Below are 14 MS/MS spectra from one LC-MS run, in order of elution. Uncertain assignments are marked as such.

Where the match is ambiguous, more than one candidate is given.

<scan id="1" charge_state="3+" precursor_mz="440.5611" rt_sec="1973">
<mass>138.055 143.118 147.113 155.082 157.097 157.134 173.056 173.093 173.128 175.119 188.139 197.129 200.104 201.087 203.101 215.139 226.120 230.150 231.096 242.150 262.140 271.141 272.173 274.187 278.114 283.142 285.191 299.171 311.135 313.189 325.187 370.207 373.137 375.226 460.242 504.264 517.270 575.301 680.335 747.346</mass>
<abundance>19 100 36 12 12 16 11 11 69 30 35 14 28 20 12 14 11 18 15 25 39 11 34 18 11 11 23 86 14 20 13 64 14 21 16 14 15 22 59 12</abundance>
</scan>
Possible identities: {"TKTEIGDAEIDK": "very high, 99%"}
PTMs: none
Error: -0.1 ppm
Intensity explained: 22%
From protein: Trigger factor (tig, Q1LM61)
Protein's organism: Cupriavidus metallidurans
Explained peaks:
147.113 y1
262.140 y2
375.226 y3
504.264 y4
575.301 y5
747.346 y7
230.150 b2
460.242 b4
313.189 b3-H2O
157.097 b3-H2O++
373.137 int(GDAE)

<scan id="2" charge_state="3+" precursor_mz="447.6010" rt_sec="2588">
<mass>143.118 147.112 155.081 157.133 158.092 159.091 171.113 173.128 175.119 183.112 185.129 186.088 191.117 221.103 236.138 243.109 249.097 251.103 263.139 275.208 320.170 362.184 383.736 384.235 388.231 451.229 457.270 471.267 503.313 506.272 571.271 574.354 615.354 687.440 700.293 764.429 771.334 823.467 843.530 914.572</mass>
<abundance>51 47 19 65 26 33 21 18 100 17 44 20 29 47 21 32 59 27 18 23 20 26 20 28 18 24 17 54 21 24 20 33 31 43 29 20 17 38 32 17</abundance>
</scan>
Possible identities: {"IAAGNAGVIAEVKK": "very high, 99%"}
PTMs: none
Error: -0.9 ppm
Intensity explained: 29%
From protein: Indole-3-glycerol phosphate synthase (trpC, Q1LIH3)
Protein's organism: Cupriavidus metallidurans
Explained peaks:
147.112 y1
275.208 y2
503.313 y4
574.354 y5
687.440 y6
843.530 y8
914.572 y9
185.129 b2
157.133 a2
243.109 int(AGN)

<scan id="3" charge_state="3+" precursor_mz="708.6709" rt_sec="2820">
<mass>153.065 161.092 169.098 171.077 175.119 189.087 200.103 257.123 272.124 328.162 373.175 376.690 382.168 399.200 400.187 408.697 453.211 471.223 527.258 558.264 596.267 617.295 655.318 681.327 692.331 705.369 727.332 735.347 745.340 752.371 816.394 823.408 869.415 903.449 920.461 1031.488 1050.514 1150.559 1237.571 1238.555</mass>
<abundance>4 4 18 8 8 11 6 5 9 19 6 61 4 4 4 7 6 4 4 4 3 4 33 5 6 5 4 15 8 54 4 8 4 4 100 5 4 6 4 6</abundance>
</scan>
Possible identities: {"TSTAGAQQAASTEPAPPGYYR": "very high, 99%"}
PTMs: none
Error: -0.5 ppm
Intensity explained: 86%
From protein: Metallopeptidase, M23B subfamily (Rmet_2116, Q1LLI1)
Protein's organism: Cupriavidus metallidurans
Explained peaks:
175.119 y1
558.264 y4
655.318 y5
328.162 y5++
752.371 y6
376.690 y6++
823.408 y7
920.461 y8
1150.559 y10
1237.571 y11
189.087 b2
745.340 b8
735.347 y6-NH3
1031.488 y9-H2O
681.327 y13-H2O++
171.077 b2-H2O
272.124 b3-H2O
471.223 b6-H2O
727.332 b8-H2O
869.415 b10-H2O
161.092 a2
169.098 int(PA)
200.103 int(AQ)
257.123 int(QQ)
399.200 int(AQQA)

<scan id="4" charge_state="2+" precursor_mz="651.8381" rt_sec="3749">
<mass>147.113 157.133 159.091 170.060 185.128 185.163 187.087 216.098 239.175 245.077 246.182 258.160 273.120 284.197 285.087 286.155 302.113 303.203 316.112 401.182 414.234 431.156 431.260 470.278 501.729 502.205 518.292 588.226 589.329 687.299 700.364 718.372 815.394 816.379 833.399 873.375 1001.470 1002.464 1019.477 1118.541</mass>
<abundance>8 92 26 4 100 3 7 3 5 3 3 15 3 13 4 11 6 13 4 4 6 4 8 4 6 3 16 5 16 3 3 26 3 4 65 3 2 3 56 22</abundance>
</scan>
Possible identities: {"AIVWDEASQGVK": "very high, 99%"}
PTMs: none
Error: +0.1 ppm
Intensity explained: 93%
From protein: Elongation factor G 1 (fusA1, Q1LI29)
Protein's organism: Cupriavidus metallidurans
Explained peaks:
147.113 y1
246.182 y2
303.203 y3
431.260 y4
518.292 y5
589.329 y6
718.372 y7
833.399 y8
1019.477 y9
1118.541 y10
185.128 b2
284.197 b3
470.278 b4
414.234 y4-NH3
700.364 y7-H2O
815.394 y8-H2O
816.379 y8-NH3
1001.470 y9-H2O
501.729 y9-NH3++
157.133 a2
216.098 int(SQ)
245.077 int(DE)
258.160 int(VW-CO)
273.120 int(SQG)
286.155 int(VW)
302.113 int(WD)
316.112 int(DEA)
401.182 int(VWD)
431.156 int(WDE)
159.091 Imm-W

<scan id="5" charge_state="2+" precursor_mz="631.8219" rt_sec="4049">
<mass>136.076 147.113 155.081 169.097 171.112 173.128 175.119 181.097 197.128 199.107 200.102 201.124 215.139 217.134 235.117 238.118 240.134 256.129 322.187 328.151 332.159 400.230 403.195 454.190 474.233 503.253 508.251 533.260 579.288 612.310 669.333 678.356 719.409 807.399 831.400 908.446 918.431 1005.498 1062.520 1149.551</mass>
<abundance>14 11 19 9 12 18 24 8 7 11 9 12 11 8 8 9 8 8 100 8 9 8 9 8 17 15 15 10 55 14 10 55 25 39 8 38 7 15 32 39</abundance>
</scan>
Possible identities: {"ISGPTEVAADFR": "very high, 99%"}
PTMs: none
Error: -0.8 ppm
Intensity explained: 73%
From protein: NAD binding site:FAD dependent oxidoreductase (Rmet_1140, Q1LPA0)
Protein's organism: Cupriavidus metallidurans
Explained peaks:
175.119 y1
322.187 y2
508.251 y4
579.288 y5
678.356 y6
807.399 y7
908.446 y8
1005.498 y9
503.253 y9++
1062.520 y10
1149.551 y11
201.124 b2
240.134 b3-H2O
173.128 a2
155.081 int(GP)
171.112 int(VA)
181.097 int(PT-H2O)
199.107 int(PT)
238.118 int(GPT-H2O)
256.129 int(GPT)
328.151 int(PTE)

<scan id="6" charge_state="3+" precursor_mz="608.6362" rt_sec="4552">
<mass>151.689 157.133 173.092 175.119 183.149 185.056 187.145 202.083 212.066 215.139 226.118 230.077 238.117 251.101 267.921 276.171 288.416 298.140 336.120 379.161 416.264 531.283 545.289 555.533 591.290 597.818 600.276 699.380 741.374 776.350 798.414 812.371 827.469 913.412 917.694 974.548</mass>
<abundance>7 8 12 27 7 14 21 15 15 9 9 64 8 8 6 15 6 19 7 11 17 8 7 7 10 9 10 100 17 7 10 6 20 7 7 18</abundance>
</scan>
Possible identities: {"DNLTADGYFKPADQLR": "very high, 99%"}
PTMs: none
Error: +1.0 ppm
Intensity explained: 68%
From protein: Sulfurtransferase (sseA, Q1LK29)
Protein's organism: Cupriavidus metallidurans
Explained peaks:
175.119 y1
416.264 y3
531.283 y4
699.380 y6
827.469 y7
974.548 y8
597.818 y10++
741.374 y13++
230.077 b2
212.066 b2-H2O
202.083 a2
173.092 int(TA)
187.145 int(LT-CO)
215.139 int(LT)
276.171 int(FK)
336.120 int(DGY)

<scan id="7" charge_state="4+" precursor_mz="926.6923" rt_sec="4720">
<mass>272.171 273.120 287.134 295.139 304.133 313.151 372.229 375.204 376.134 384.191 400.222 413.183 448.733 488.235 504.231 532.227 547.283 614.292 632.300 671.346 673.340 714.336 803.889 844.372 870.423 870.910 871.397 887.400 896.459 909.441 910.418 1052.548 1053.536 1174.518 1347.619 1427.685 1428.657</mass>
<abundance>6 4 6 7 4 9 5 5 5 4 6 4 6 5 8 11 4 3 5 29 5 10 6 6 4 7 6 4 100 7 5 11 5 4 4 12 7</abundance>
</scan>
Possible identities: {"TQGIFTQQGSQSASQGSTVAPSQPMM(+15.99)GVPQPSSQPR": "low, 55%", "TQGIFTQQGSQSASQGSTVAPSQPM(+15.99)MGVPQPSSQPR": "very low, 35%"}
From protein: Chaperone SurA (surA, Q1LRA3)
Protein's organism: Cupriavidus metallidurans
Explained peaks for the leading candidate:
272.171 y2
671.346 y6
896.459 y8
448.733 y8++
1052.548 y10
1427.685 y13
714.336 y13++
870.423 y16++
287.134 b3
400.222 b4
547.283 b5
273.120 int(QGS)
295.139 int(PSQ-H2O)
304.133 int(M(+15.99)GV)
313.151 int(PSQ)
376.134 int(PMM(+15.99))
384.191 int(APSQ)
532.227 int(PMM(+15.99)GV)

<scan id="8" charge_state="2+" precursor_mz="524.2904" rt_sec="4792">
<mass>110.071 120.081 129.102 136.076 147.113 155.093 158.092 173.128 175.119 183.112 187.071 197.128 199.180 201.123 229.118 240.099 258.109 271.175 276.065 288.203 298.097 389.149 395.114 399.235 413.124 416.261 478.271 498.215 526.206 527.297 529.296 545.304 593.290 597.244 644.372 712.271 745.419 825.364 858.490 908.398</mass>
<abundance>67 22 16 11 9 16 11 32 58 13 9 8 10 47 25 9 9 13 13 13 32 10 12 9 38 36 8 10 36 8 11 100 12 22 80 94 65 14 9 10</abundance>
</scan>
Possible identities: {"IDLIDAM(+15.99)IK": "high, 90%"}
PTMs: oxidation on M7
Error: -1.8 ppm
Intensity explained: 12%
From protein: Dihydroxy-acid dehydratase (ilvD, Q1LEH9)
Protein's organism: Cupriavidus metallidurans
Explained peaks:
147.113 y1
478.271 y4
593.290 y5
229.118 b2
129.102 y1-H2O
529.296 y5-CH4SO
201.123 a2

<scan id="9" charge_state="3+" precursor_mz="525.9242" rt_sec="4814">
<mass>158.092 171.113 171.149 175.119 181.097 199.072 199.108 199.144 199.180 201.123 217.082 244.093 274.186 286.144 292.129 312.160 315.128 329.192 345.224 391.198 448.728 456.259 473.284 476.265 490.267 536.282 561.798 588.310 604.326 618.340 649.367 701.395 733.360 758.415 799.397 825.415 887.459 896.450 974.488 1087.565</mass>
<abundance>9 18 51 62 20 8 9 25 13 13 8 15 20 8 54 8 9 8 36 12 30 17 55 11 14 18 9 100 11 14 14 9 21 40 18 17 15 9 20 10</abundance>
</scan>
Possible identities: {"MDQQQLVEQFGPR": "high, 90%"}
PTMs: none
Error: -0.2 ppm
Intensity explained: 14%
From protein: Electron transfer flavoprotein-ubiquinone oxidoreductase (etfD, Q1LP94)
Protein's organism: Cupriavidus metallidurans
Explained peaks:
175.119 y1
329.192 y3
476.265 y4
604.326 y5
733.360 y6
158.092 y1-NH3

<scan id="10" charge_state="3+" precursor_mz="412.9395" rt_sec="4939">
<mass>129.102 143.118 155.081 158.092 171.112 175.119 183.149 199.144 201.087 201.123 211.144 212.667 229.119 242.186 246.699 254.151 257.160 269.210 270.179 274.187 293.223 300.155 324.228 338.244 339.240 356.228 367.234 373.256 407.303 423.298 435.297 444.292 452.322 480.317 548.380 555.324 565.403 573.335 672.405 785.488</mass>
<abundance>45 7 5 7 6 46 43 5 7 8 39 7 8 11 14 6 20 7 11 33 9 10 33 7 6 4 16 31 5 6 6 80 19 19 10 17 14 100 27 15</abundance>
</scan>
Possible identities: {"LKPILVEAVVR": "very high, 98%"}
PTMs: none
Error: +0.1 ppm
Intensity explained: 82%
From protein: Phosphoribosylaminoimidazole-succinocarboxamide synthase (purC, Q1LR36)
Protein's organism: Cupriavidus metallidurans
Explained peaks:
175.119 y1
274.187 y2
373.256 y3
444.292 y4
573.335 y5
672.405 y6
785.488 y7
242.186 b2
339.240 b3
452.322 b4
565.403 b5
158.092 y1-NH3
257.160 y2-NH3
356.228 y3-NH3
555.324 y5-H2O
435.297 b4-NH3
548.380 b5-NH3
324.228 b6-NH3++
143.118 int(AV-CO)
171.112 int(AV)
183.149 int(PI-CO)
199.144 int(VV)
201.087 int(EA)
201.123 int(VE-CO)
211.144 int(PI)
229.119 int(VE)
270.179 int(AVV)
300.155 int(VEA)
423.298 int(PILV)

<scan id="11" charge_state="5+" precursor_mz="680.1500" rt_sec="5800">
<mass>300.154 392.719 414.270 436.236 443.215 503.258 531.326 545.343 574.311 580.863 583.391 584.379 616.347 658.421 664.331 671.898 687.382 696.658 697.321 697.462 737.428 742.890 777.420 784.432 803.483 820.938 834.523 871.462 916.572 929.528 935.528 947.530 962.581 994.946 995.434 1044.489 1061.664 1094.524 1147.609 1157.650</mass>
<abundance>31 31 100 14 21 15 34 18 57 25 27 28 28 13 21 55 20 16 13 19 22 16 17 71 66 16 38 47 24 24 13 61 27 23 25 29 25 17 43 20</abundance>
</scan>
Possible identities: {"ILVTGLNPHAGESGHMGREEIDVISPALEQAR": "low, 60%", "another sequence or form": "low, 40%"}
Explained peaks:
503.258 y4
616.347 y5
687.382 y6
784.432 y7
392.719 y7++
871.462 y8
436.236 y8++

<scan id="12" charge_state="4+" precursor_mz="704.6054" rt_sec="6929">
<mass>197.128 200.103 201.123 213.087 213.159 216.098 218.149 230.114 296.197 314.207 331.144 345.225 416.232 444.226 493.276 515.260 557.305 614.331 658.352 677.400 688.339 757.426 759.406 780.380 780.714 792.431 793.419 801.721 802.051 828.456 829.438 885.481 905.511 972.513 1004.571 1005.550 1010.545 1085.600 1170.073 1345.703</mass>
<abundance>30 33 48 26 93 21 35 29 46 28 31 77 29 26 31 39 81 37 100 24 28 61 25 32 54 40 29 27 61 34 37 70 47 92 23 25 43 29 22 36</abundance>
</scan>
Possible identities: {"IVTVPSGHAM(+15.99)M(+15.99)GEKPDEVLDALAGFAK": "high, 90%"}
PTMs: oxidation on M10 and oxidation on M11
Error: -0.3 ppm
Intensity explained: 34%
From protein: Alpha/beta hydrolase fold:Thioesterase (Rmet_1133, Q1LPA7)
Protein's organism: Cupriavidus metallidurans
Explained peaks:
218.149 y2
493.276 y5
677.400 y7
792.431 y8
905.511 y9
1004.571 y10
1345.703 y13
801.721 y23+++
213.159 b2
314.207 b3
201.123 y2-NH3
793.419 y15-NH3++
296.197 b3-H2O
802.051 y23+++ M+1
Probably co-isolated: AGAMLAVQSPVLSGAVTPDGIR (3+, m/z 704.05): b3 200.103, b4 331.144, y3 345.225, b5 444.226, y5 557.305, b7 614.331, y6 658.352, y7 757.426, y8 828.456, y9 885.481, y10 972.513, y11 1085.600

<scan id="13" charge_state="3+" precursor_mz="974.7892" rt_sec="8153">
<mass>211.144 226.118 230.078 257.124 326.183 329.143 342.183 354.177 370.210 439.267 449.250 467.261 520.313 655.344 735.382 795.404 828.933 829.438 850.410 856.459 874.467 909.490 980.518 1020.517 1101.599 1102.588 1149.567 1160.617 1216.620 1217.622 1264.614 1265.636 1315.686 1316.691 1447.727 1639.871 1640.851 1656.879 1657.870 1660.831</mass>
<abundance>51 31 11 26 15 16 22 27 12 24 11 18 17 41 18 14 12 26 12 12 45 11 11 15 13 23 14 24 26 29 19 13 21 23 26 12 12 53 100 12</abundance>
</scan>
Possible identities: {"AIEAGDPETGITLMQMDEGLDTGAMLSR": "low, 60%", "another sequence or form": "low, 40%"}
Explained peaks:
735.382 y7
850.410 y8
1020.517 y10
1149.567 y11

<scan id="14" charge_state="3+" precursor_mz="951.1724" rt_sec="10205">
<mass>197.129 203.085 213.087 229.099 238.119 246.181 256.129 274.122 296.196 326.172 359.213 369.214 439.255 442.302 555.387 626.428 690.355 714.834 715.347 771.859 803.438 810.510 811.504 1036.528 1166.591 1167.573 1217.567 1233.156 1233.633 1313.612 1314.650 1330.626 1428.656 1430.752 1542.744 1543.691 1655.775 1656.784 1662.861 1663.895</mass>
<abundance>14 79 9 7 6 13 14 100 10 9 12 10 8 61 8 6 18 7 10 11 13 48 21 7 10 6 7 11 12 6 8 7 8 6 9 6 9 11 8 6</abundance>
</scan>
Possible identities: {"AMAIPDLLGGHITMMFDNLPSALPVVK": "high, 90%"}
PTMs: none
Error: +3.8 ppm
Intensity explained: 66%
From protein: Extra-cytoplasmic solute receptor protein (bug, Q1LG75)
Protein's organism: Cupriavidus metallidurans
Explained peaks:
246.181 y2
442.302 y4
555.387 y5
626.428 y6
810.510 y8
1662.861 y15
1233.156 y23++
203.085 b2
274.122 b3
197.129 int(PV)
213.087 int(PD)
238.119 int(PSA-H2O)
256.129 int(PSA)
296.196 int(PVV)
326.172 int(IPD)
369.214 int(LPSA)
439.255 int(IPDL)

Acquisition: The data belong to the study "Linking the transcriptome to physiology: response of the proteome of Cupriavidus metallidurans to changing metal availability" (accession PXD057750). The sample was obtained from Cupriavidus metallidurans CH34. Conditions of this sample: medium: Tris-buffered mineral salt medium with sodium gluconate. The protease here was trypsin. Peptides were fragmented with HCD and the spectra were recorded on Orbitrap Exploris 480.